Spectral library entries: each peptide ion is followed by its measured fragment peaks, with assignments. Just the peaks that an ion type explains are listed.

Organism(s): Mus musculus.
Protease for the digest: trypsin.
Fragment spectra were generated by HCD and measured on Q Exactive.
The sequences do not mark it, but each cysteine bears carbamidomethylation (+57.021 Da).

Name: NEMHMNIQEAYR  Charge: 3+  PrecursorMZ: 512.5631
110.072  74% "H immonium"
136.076  53% "Y immonium"
158.092  17% "y1-NH3"
175.119  64% "y1"
216.098  18% "a2"
226.082  9% "b2-H2O"
244.093  13% "b2"
269.107  31% "int MH"
321.156  21% "y2-NH3"
324.658  12% "y5-H2O++"
338.182  20% "y2"
375.136  8% "b3"
383.149  15% "int HMN"
409.219  61% "y3"
495.165  9% "b4-NH3"
520.252  17% "y4-H2O"
538.262  100% "y4"
643.231  14% "b5"
648.309  9% "y5-H2O"
649.294  56% "y5-NH3"
666.320  48% "y5"
779.410  8% "y6"
893.446  12% "y7"
1024.488  17% "y8"
Chance of being right: 99%

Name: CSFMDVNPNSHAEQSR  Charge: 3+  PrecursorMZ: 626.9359
133.044  23% "a1"
175.120  50% "y1"
207.114  21% "int SF-CO"
212.104  18% "int NP"
220.076  51% "a2"
230.061  20% "b2-H2O"
235.109  12% "int SF"
247.076  20% "int MD"
248.071  32% "b2"
251.123  16% "y4-H2O++"
364.181  11% "y6++"
377.128  39% "b3-H2O"
390.209  15% "y3"
394.144  21% "int FMD"
395.142  39% "b3"
513.244  43% "y9++"
519.254  20% "y4"
570.265  19% "y10++"
590.292  40% "y5"
677.312  14% "y12++"
727.351  23% "y6"
814.384  41% "y7"
1008.463  15% "y9-NH3"
1025.481  100% "y9"
1139.523  14% "y10"
Chance of being right: 99%